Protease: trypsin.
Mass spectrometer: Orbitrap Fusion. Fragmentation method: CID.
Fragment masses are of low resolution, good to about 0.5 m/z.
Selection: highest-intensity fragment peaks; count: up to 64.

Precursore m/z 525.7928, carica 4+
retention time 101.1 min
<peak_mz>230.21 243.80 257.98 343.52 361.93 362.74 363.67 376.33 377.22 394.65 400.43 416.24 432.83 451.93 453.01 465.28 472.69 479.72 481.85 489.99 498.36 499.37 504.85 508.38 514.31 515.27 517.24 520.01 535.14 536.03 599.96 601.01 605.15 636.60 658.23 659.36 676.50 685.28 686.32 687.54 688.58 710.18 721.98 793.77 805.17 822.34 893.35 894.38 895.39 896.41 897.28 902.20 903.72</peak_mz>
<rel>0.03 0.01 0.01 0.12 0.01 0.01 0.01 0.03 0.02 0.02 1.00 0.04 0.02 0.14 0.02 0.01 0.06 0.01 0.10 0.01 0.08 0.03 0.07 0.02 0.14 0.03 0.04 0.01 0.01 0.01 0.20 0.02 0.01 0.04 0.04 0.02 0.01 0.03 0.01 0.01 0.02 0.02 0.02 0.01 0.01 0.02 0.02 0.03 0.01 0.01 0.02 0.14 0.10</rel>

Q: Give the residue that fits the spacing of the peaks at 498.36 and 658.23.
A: Difference 159.87, in line with cysteine (C) with carbamidomethylation (residue mass 160.03).

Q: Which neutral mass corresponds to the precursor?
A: By the relation M = (m/z − 1.00728) × 4, M is 2099.142 Da.

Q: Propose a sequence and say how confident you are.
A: [TMT6plex]-FHPDK[TMT6plex]DPFC[Carbamidomethyl]PILR
Estimated probability: 0.99

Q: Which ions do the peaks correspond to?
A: b(6)³⁺ (400.43), y(7)²⁺ (451.93), b(8)³⁺ (481.85), y(4) (498.36), y(4) 13C (499.37), b(2) (514.31), b(2) 13C (515.27), b(6)²⁺ (599.96), y(5) (658.23), y(5) 13C (659.36), y(7) (902.20)